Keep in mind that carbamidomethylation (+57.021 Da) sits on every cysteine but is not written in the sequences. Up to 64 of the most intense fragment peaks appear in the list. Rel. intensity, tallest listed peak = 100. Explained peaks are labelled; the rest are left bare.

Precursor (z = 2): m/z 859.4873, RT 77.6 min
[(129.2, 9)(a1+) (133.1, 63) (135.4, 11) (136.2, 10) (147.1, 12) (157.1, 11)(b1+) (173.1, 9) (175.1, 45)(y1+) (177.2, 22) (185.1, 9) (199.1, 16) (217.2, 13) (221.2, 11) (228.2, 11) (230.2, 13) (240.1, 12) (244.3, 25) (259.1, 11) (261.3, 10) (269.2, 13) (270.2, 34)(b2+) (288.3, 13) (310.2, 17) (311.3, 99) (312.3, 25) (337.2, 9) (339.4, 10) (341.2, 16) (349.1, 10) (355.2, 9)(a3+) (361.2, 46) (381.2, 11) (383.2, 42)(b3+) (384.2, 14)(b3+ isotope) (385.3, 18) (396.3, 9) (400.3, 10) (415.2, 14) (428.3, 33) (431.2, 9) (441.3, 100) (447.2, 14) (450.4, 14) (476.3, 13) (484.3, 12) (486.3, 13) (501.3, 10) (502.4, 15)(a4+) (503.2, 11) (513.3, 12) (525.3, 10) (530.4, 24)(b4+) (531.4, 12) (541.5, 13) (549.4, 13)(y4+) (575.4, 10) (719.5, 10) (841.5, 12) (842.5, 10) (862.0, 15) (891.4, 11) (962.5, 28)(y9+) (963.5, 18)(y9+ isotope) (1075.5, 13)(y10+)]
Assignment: (+43.01)-LIIFILGGVSLNEMR
Match probability: 90%
Formula: C78H132N20O21S; Calculated monoisotopic mass: 1716.9597 Da; Mass error: +0.2 ppm; Bonds covered: 8 of 14; Organism: Mus musculus; Precursor neutral mass: 1716.960 Da

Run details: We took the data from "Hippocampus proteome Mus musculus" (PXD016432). This one is from Mus musculus. Cleavage enzyme: trypsin. Recorded with HCD fragmentation (instrument: Orbitrap Fusion ETD). The fragment scans are low resolution (about ±0.5 m/z).